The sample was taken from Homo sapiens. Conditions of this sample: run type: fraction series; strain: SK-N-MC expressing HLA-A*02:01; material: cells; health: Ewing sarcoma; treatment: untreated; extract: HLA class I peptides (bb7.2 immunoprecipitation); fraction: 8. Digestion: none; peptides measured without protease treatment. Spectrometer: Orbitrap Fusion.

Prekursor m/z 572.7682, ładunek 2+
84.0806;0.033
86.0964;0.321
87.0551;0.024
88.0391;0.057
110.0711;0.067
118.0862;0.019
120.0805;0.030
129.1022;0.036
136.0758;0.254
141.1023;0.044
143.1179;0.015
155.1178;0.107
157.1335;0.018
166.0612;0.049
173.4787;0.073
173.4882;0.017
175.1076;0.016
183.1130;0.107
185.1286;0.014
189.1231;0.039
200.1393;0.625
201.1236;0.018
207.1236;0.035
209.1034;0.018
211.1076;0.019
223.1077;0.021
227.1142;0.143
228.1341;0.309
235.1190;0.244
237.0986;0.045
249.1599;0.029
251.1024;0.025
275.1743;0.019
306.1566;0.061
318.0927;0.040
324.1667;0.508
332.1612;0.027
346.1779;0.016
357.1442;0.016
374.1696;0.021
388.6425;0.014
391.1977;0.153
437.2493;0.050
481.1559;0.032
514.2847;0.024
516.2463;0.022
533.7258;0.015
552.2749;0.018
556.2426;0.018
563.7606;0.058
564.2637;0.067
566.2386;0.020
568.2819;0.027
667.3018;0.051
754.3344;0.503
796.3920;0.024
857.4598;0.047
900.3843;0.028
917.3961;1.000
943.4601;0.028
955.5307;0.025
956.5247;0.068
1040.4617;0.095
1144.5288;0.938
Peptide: NLYSDDIPHA, 99%
Mods: none
Formula: C50H73N13O18
Mass error: +1.9 ppm
Share of listed intensity explained: 82%
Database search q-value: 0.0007
Marked peaks:
- 86.0964: imm. L/I
- 87.0551: a1
- 88.0391: imm. D
- 110.0711: imm. H
- 136.0758: imm. Y
- 200.1393: a2
- 207.1236: int. PH-CO
- 209.1034: y2-H2O
- 211.1076: b2-NH3
- 223.1077: int. YS-CO
- 227.1142: y2
- 228.1341: b2
- 235.1190: int. PH
- 251.1024: int. YS
- 306.1566: y3-H2O
- 318.0927: int. SDD
- 324.1667: y3
- 374.1696: b3-NH3
- 391.1977: b3
- 437.2493: y4
- 481.1559: int. YSDD
- 552.2749: y5
- 563.7606: precursor-H2O 2+
- 564.2637: precursor-H2O 2+ iso1
- 667.3018: y6
- 754.3344: y7
- 917.3961: y8
- 1144.5288: precursor